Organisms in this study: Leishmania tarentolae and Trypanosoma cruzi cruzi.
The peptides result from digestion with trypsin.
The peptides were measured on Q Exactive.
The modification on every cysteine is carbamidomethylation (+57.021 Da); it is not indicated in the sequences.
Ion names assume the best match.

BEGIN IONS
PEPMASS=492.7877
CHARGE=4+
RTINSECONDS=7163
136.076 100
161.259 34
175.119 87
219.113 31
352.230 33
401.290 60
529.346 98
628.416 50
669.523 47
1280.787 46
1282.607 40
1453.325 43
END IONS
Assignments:
529.346 y4
175.119 y1
401.290 y3
628.416 y5
219.113 b2
Possible peptides: {"FALKHHQDHLLVQLIR": "probable"}
Modifications: none; Chemical formula: C91H146N28O21; Monoisotopic mass: 1967.1217 Da; Mass error: -0.0 ppm; Source protein: Uncharacterized protein (LtaPh_1301300, A0A640KC34); Species: Leishmania tarentolae; Stretches of unproven order: F1-A2, L3-L11